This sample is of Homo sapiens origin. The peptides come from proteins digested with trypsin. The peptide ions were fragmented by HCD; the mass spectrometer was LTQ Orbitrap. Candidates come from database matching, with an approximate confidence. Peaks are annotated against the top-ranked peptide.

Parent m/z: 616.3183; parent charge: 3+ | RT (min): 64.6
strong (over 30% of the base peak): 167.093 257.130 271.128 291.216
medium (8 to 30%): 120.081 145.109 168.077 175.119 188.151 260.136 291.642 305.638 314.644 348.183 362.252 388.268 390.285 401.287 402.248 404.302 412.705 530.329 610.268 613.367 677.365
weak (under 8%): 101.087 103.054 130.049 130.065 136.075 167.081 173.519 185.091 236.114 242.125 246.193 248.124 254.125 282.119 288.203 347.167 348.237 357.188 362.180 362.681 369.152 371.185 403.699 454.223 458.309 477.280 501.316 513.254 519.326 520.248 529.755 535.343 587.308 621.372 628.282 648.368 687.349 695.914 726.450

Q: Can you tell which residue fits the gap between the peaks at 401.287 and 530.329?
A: Here the gap is 129.042, a match for glutamate (E) with its residue mass of 129.043.

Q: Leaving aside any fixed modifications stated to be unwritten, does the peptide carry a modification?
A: Yes, it carries an iTRAQ 4-plex tag on the N-terminus, carbamidomethylation on H3 and oxidation on M10.

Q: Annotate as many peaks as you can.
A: b3++ 271.13, b4++ 314.64, y5-CH4SO 613.37, b4-H2O++ 305.64, y5 677.37, whole tag 145.11, b6-H2O++ 412.71, y4 530.33, b1 260.14, y3 401.29, b4-H2O 610.27, y1 175.12, int. SH(+57.02)S 369.15, y6-CH4SO 726.45, b5-H2O++ 362.18, b5++ 371.19, b4 628.28, b2 347.17, a3 513.25, b8-H2O++ 520.25, y2 288.20

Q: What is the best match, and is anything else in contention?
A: (+144.10)-DSH(+57.02)SLTTNIM(+15.99)EILR (fairly confident)

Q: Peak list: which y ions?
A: y1, y2, y3, y4 and y5.

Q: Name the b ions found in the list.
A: b1, b2, b3, b4 and b5.

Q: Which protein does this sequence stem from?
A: Fibrinogen alpha chain (FGA, P02671), residues 101 to 114.

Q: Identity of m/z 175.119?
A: The ion observed at m/z 175.119 is y1. It represents the last residue (R), charge 1+.